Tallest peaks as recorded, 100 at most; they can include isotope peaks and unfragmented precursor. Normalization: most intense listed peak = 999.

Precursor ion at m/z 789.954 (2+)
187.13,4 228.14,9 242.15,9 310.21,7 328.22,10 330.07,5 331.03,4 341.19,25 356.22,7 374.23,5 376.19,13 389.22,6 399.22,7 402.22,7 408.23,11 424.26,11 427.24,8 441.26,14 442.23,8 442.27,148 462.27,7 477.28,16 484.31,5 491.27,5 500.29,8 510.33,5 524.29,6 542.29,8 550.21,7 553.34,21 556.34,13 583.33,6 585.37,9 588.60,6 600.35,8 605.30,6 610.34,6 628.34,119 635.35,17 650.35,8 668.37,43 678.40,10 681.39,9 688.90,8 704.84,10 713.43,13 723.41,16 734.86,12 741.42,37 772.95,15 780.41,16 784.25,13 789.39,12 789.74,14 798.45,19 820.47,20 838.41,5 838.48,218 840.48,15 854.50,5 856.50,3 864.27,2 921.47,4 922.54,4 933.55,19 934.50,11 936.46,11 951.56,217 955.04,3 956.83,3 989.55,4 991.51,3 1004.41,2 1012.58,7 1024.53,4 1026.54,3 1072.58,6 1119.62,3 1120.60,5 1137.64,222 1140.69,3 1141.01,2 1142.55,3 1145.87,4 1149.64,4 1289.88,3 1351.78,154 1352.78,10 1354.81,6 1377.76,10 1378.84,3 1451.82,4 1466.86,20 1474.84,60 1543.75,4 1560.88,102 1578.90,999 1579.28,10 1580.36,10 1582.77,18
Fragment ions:
341.19,y3 +HGK
553.34,y5 +LV
668.37,y6 +D
838.48,y8 +GL
951.56,y9 +I
1137.64,y10 +W
1351.78,y11 +K(hib)
442.27,b3 +NLK(hib)
628.34,b4 +W
741.42,b5 +I
798.45,b6 +G
650.35,y6-H2O
820.47,y8-H2O
933.55,y9-H2O
1119.62,y10-H2O
610.34,b4-H2O
600.35,a4
713.43,a5
1578.90,prec
328.22,int LK(hib)
399.22,int IGLD
1352.78,y11 M+1
Best match: NLK(hib)WIGLDLVHGK (0.90)
Calculated monoisotopic mass: 1577.8930 Da | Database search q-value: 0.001 | Taxon: Mus musculus | Observed mass: 1577.893 Da | Residues the ladder does not order: N1-L2, L9-V10, H11-K13

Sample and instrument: Sample origin: Mus musculus. Experimental condition: material: kidney. Proteins were digested with trypsin. The instrument in this experiment was timsTOF Pro. Multiply charged fragments may be listed at their singly charged m/z, since the data were charge-deconvoluted.